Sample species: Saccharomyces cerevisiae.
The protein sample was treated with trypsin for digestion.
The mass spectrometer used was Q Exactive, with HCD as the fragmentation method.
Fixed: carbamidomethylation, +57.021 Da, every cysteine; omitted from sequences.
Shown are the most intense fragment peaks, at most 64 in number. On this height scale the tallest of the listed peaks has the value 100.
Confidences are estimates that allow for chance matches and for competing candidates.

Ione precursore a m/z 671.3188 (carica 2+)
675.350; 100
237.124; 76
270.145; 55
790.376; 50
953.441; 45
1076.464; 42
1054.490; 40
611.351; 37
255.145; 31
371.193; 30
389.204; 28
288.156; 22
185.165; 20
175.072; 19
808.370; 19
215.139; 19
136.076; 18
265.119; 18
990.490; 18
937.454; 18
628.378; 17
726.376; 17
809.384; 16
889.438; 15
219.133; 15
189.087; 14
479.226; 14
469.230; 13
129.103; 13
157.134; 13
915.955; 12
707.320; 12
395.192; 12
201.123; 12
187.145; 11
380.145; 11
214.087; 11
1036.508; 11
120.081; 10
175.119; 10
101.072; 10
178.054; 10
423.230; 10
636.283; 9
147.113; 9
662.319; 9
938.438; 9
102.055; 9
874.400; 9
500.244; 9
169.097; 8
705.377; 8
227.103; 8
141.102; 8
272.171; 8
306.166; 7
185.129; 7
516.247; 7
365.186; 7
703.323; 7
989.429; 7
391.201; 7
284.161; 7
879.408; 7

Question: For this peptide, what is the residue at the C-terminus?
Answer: Lysine, K.

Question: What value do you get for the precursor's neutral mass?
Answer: 1340.623 Da, obtained as 2 × (m/z − 1.00728).

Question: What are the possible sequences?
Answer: SSLTYDPVNM[+15.9949]AK (90%)

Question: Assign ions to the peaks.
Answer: 129.103 -> y1-H2O | 136.076 -> Imm-Y | 147.113 -> y1 | 175.072 -> b2 | 201.123 -> y2-NH3 | 270.145 -> b3-H2O | 288.156 -> b3 | 365.186 -> y3 | 371.193 -> b4-H2O | 380.145 -> TYD internal | 389.204 -> b4 | 479.226 -> y4 | 611.351 -> y6-CH4SO | 662.319 -> prec-H2O(2+) | 675.350 -> y6 | 726.376 -> y7-CH4SO | 790.376 -> y7 | 889.438 -> y8-CH4SO | 953.441 -> y8 | 990.490 -> y9-CH4SO | 1054.490 -> y9

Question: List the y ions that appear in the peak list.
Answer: y1, y3, y4, y6, y7, y8 and y9.